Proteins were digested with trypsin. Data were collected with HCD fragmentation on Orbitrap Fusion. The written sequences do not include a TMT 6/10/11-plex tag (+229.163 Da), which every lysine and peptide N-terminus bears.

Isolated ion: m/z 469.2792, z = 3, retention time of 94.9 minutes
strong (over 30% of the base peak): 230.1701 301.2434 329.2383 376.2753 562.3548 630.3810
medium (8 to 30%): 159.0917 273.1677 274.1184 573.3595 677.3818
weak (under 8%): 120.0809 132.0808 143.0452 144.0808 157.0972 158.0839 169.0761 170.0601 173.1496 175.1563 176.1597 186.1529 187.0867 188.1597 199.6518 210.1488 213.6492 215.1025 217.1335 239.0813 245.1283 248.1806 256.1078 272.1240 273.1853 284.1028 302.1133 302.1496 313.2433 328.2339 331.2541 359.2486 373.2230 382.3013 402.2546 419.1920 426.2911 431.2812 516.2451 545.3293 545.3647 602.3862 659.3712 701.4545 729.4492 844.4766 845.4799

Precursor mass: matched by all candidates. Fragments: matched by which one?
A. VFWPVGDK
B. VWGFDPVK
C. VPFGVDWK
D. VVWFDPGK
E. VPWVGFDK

VPFGVDWK (C).

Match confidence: 99%
Annotated peaks:
329.2383,b1
376.2753,y1
630.3810,b4
230.1701,cleaved tag
562.3548,y2
301.2434,a1
159.0917,imm. W
677.3818,y3
573.3595,b3
274.1184,internal-DW-CO
273.1677,y2-NH3^2
545.3647,a3
602.3862,a4
426.2911,b2
844.4766,b6
302.1496,internal-PFG
659.3712,y3-H2O
217.1335,internal-PF-CO
701.4545,a5
120.0809,imm. F
245.1283,internal-PF
729.4492,b5
516.2451,internal-PFGVD
157.0972,internal-GV
215.1025,internal-VD
359.2486,y1-NH3
302.1133,internal-DW
272.1240,internal-GVD
545.3293,y2-NH3
419.1920,internal-FGVD